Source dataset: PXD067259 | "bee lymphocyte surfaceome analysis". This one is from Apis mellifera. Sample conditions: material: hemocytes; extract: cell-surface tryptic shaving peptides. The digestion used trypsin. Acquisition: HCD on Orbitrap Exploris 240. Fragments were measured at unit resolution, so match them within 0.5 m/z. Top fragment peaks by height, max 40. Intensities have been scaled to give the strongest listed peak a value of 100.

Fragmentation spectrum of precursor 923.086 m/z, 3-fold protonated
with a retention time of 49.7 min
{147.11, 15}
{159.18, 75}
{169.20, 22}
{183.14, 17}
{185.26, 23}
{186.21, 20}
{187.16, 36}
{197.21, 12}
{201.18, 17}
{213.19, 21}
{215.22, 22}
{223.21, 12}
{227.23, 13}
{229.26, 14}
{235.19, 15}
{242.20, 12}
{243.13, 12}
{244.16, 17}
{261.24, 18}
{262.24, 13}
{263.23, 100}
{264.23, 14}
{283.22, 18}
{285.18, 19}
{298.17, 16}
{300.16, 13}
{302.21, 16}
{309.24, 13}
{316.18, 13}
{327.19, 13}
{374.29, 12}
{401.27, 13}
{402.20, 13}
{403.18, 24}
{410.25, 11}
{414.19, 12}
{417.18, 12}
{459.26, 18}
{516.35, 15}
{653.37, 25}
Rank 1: LTWDPTQGEEGEMEIFGHNHPVPF
Confidence in the match: highly likely, 90%
Intensity explained: 37%
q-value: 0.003
Measured neutral mass: 2766.236 Da
Peptide ends: one end was not made by the enzyme
Residues whose order the peaks leave open: L1-T2, P5-H20, P21-V22, P23-F24
Peak identities:
m/z 159.18: W immonium
m/z 187.16: a_2
m/z 197.21: b_2-H2O
m/z 215.22: b_2
m/z 263.23: y_2
m/z 401.27: b_3
m/z 459.26: y_4
m/z 516.35: b_4